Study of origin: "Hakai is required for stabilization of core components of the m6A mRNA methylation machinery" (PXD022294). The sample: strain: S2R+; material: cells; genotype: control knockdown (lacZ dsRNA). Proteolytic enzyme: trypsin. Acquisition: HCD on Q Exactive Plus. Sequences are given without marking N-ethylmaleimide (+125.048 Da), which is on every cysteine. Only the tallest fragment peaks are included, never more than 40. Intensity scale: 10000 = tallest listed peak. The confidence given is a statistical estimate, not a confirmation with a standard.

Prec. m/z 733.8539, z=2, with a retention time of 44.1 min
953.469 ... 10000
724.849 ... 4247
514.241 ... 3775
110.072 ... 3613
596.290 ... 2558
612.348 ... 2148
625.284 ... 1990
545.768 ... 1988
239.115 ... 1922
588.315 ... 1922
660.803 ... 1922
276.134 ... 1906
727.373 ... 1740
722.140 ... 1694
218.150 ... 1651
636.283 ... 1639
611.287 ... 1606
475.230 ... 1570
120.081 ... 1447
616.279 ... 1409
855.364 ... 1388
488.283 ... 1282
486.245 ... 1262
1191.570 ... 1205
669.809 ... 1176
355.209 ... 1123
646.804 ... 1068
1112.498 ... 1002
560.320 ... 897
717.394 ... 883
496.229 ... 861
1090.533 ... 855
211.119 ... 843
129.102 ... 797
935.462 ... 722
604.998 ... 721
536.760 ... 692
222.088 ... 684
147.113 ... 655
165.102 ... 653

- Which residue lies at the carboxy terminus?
  That is lysine (K).

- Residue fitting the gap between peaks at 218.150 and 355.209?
  The gap comes to 137.059. The residue that fits is histidine (H), residue mass 137.059.

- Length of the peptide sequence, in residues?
  13 residues.

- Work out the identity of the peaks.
  110.072 immonium H; 120.081 immonium F; 129.102 y_1-18; 147.113 y_1; 211.119 int(TH-28); 218.150 y_2; 239.115 int(TH); 276.134 b_2; 355.209 y_3; 486.245 a_4; 496.229 b_4-18; 514.241 b_4; 536.760 y_10-18^2; 545.768 y_10^2; 596.290 y_11^2; 612.348 y_6; 616.279 b_11-18^2; 625.284 b_11^2; 660.803 b_12^2; 724.849 prec-18^2; 727.373 y_7; 855.364 b_7; 935.462 y_9-18; 953.469 y_9; 1090.533 y_10; 1112.498 b_10; 1191.570 y_11

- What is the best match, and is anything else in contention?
  #1 FQTHPEN(+0.98)GLSHAK (prob. 99%)

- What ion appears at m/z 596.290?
  m/z 596.290, ion y_11^2, the last 11 residues (THPENGLSHAK), charge 2+.